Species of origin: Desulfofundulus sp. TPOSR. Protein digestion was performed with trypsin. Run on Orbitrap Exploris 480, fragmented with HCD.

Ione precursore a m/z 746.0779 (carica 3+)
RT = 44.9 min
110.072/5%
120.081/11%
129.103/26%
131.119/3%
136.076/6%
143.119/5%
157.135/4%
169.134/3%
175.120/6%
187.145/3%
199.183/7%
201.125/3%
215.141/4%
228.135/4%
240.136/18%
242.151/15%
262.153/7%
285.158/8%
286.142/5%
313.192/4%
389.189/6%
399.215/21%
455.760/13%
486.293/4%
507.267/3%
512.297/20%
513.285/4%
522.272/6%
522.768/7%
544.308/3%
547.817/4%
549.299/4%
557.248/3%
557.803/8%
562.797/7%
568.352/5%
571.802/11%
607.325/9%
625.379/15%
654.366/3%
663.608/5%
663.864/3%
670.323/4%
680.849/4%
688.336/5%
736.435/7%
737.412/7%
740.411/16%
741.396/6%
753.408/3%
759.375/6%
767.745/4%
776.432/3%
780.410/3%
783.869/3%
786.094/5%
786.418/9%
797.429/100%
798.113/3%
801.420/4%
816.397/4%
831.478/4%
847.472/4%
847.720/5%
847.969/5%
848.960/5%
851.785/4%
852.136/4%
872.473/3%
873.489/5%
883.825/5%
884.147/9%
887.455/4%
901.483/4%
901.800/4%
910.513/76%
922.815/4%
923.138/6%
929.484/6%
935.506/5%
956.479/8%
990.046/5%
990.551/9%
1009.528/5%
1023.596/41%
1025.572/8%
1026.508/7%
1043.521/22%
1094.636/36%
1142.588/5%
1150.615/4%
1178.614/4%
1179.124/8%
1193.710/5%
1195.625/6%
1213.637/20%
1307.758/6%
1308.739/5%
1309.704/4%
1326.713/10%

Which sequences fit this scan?
EKMGQ[Deamidated]LAGLNVAIIGDILHSR (fairly confident)

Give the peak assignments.
175.120 = y1, 262.153 = y2, 399.215 = y3, 512.297 = y4, 625.379 = y5, 313.192 = y5 2+, 740.411 = y6, 797.429 = y7, 910.513 = y8, 455.760 = y8 2+, 1023.596 = y9, 1094.636 = y10, 547.817 = y10 2+, 1193.710 = y11, 1307.758 = y12, 654.366 = y12 2+, 831.478 = y16 2+, 990.046 = y19 2+, 389.189 = b3, 688.336 = b6, 759.375 = b7, 816.397 = b8, 929.484 = b9, 1043.521 = b10, 522.272 = b10 2+, 1142.588 = b11, 571.802 = b11 2+, 1213.637 = b12, 607.325 = b12 2+, 1326.713 = b13, 663.864 = b13 2+, 780.410 = y7-NH3, 240.136 = b2-H2O, 557.248 = b5-H2O, 670.323 = b6-H2O, 1026.508 = b10-NH3, 562.797 = b11-H2O 2+, 1195.625 = b12-H2O, 1309.704 = b13-NH3, 901.483 = a9, 228.135 = internal LN, 242.151 = internal LAG, 285.158 = internal GLN, 286.142 = internal IGD, 110.072 = immonium H, 990.551 = y19 2+ 13C

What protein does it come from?
Aspartate carbamoyltransferase (pyrB, A0A1M6BSZ0, Desulfofundulus thermosubterraneus), residues 150 to 170.